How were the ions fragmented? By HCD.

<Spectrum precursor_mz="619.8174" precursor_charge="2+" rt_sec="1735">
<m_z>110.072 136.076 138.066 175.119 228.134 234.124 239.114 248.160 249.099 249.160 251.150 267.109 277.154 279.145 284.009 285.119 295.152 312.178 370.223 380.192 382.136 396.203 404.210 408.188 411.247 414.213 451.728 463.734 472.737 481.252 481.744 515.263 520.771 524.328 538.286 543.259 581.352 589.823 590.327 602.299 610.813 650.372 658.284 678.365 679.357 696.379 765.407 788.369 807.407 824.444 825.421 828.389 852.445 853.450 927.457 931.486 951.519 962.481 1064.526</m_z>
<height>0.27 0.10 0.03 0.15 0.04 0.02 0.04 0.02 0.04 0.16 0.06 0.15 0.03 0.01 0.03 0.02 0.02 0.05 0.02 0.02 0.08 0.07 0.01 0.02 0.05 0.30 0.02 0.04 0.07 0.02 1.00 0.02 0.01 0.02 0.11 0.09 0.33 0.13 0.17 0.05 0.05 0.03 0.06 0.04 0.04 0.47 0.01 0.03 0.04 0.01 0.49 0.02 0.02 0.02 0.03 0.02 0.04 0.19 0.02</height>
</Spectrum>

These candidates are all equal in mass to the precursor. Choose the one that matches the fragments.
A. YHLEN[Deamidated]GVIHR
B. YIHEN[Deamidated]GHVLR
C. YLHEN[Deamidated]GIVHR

C: YLHEN[Deamidated]GIVHR.

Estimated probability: 0.99
Labelled peaks:
H immonium	110.07
Y immonium	136.08
y1	175.12
int HE-CO	239.11
int HE-H2O	249.10
a2	249.16
int LH	251.15
int HE	267.11
b2	277.15
y2-NH3	295.15
y2	312.18
int LHE	380.19
int HEN[Deamidated]	382.14
b3-H2O	396.20
y7-H2O^2	404.21
y3	411.25
b3	414.21
y8-H2O^2	472.74
y8^2	481.74
a4	515.26
y4	524.33
y9^2	538.29
b4	543.26
y5	581.35
precursor-H2O^2	610.81
b5	658.28
y6-NH3	679.36
y6	696.38
y7-H2O	807.41
y7	825.42
b7	828.39
b8	927.46
y8	962.48
b9	1064.53